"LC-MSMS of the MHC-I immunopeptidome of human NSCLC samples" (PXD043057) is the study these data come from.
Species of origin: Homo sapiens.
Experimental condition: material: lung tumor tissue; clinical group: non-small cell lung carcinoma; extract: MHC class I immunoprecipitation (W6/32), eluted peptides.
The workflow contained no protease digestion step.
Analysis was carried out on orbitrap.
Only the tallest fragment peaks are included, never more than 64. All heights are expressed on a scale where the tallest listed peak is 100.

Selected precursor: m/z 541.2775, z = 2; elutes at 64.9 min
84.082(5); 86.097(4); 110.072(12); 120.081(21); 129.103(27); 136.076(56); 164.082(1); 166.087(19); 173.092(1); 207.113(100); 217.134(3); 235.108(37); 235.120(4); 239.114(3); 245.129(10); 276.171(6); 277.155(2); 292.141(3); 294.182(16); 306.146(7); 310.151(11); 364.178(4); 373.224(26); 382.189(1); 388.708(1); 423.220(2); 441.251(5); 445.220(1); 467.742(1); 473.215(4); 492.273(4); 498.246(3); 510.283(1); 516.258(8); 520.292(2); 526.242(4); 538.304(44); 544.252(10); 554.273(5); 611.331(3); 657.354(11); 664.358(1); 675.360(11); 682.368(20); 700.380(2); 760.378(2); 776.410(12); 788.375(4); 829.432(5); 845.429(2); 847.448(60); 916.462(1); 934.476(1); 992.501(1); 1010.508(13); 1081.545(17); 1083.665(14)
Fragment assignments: 166.087 y_1 | 294.182 y_2 | 441.251 y_3 | 538.304 y_4 | 675.360 y_5 | 776.410 y_6 | 388.708 y_6(2+) | 847.448 y_7 | 1010.508 y_8 | 235.108 b_2 | 306.146 b_3 | 544.252 b_5 | 788.375 b_7 | 916.462 b_8 | 276.171 y_2-H2O | 277.155 y_2-NH3 | 520.292 y_4-H2O | 829.432 y_7-H2O | 992.501 y_8-H2O | 526.242 b_5-H2O | 207.113 a_2 | 516.258 a_5 | 760.378 a_7 | 1081.545 parent | 173.092 int(AT) | 217.134 int(PF-CO) | 235.120 int(HP) | 239.114 int(TH) | 245.129 int(PF) | 292.141 int(ATH-H2O) | 310.151 int(ATH) | 373.224 int(PFK) | 382.189 int(HPF) | 473.215 int(YATH) | 510.283 int(HPFK) | 84.082 K-NH3 immonium | 110.072 H immonium | 120.081 F immonium | 136.076 Y immonium
Assignment: AYATHPFKF
Chance of being right: 99%
PTMs: none | Formula: C54H72N12O12 | Mass error: +1.1 ppm | Bond coverage: 8 of 8 | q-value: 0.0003 | Source protein: Nuclear receptor coactivator 7 (NCOA7, Q8NI08) | Position in protein: 845-853 | Organism: Homo sapiens | Neutral mass: 1080.540 Da | Order taken from the database: none